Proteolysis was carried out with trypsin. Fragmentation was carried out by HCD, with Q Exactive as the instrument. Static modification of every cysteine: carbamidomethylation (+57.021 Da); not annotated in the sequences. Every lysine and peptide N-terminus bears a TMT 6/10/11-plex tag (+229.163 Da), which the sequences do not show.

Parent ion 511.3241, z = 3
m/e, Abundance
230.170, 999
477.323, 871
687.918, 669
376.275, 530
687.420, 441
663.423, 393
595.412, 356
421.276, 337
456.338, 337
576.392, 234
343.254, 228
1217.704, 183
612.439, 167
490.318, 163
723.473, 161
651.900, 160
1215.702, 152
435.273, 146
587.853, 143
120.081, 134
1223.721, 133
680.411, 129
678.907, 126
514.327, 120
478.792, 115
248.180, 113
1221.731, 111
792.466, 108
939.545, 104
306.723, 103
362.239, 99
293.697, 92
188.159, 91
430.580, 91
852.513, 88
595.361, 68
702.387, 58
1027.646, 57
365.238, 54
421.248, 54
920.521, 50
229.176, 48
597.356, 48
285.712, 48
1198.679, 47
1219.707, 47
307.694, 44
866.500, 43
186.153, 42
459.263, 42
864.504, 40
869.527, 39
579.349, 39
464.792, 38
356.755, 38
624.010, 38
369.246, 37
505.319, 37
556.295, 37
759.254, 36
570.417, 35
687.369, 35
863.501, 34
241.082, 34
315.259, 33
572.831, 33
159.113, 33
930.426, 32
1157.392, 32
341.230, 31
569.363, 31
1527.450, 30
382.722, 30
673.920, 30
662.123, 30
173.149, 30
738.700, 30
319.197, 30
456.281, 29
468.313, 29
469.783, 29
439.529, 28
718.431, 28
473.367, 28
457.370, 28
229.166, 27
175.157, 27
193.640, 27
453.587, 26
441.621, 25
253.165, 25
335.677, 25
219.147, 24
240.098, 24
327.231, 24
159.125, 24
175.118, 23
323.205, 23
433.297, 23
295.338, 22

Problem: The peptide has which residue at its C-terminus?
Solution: K, that is, lysine.

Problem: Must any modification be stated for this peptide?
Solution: No, none to report.

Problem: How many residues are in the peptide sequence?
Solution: Residues: 9.

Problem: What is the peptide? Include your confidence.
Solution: LLRQESVTK
Certainty: 99%

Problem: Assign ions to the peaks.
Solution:
- 230.170: whole tag
- 306.723: b3^2+
- 315.259: a1
- 343.254: b1
- 362.239: b4-17^2+
- 376.275: y1
- 435.273: b5^2+
- 456.338: b2
- 469.783: b6-18^2+
- 477.323: y2
- 478.792: b6^2+
- 505.319: precursor-18^3+
- 576.392: y3
- 595.361: y8^2+
- 595.412: b3-17
- 612.439: b3
- 663.423: y4
- 723.473: b4-17
- 792.466: y5
- 852.513: b5-17
- 920.521: y6
- 939.545: b6-17

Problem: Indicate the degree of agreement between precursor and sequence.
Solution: The calculated value is m/z 511.3239, and the resulting error is +0.4 ppm.

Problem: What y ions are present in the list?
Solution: y1, y2, y3, y4, y5, y6 and y8.

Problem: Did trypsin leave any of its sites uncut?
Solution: 1 skipped, after R3.

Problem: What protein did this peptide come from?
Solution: Cullin-5 (CUL5, Q93034), residues 29 to 37.